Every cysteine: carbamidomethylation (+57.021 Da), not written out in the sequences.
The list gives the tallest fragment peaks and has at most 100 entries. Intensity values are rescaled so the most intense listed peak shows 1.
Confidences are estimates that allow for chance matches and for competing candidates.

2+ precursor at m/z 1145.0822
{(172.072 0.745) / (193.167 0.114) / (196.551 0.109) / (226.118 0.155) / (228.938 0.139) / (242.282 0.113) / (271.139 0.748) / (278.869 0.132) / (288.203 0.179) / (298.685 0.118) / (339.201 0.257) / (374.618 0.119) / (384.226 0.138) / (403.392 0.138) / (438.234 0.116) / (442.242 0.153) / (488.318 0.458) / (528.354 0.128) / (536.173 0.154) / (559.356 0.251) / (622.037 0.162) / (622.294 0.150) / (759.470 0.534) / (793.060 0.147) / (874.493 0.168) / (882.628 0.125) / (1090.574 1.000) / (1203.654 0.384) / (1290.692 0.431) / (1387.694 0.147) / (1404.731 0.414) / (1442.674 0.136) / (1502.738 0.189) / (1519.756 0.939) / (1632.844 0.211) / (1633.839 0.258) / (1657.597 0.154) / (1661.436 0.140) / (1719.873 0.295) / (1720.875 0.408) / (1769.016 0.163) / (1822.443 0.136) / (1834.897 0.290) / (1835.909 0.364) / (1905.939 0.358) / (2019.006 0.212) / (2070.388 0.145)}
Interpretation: GNVLADSIDNSISEDSLASLIR
Estimated confidence: 0.99
Backbone bonds with an ion: 16 of 21; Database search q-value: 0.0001; Protein match: Complement component c3b, tandem duplicate 1 (LOC115587157, A0A671TD78); Taxon: Sparus aurata; Neutral mass: 2288.150 Da; Residues whose order the peaks leave open: G1-N2, S13-E14, S16-L17, S19-L20, I21-R22
Peak annotations: {"172.07": "b(2)", "271.14": "b(3)", "288.20": "y(2)", "384.23": "b(4)", "438.23": "b(5)-NH3", "488.32": "y(4)", "559.36": "y(5)", "759.47": "y(7)", "874.49": "y(8)", "1090.57": "y(10)", "1203.65": "y(11)", "1290.69": "y(12)", "1387.69": "y(13)-NH3", "1404.73": "y(13)", "1502.74": "y(14)-NH3", "1519.76": "y(14)", "1632.84": "y(15)", "1633.84": "y(15) isotope", "1719.87": "y(16)", "1720.88": "y(16) isotope", "1834.90": "y(17)", "1835.91": "y(17) isotope", "1905.94": "y(18)", "2019.01": "y(19)"}

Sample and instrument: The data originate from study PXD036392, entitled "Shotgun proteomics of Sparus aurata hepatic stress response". Biological source: Sparus aurata. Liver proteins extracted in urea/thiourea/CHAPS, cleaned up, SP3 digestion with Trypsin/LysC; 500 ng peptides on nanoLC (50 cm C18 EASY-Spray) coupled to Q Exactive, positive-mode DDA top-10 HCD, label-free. Sample details: material: liver; trial: net handling; time: 45 days. The proteins were cleaved with trypsin. Spectra were acquired on Q Exactive.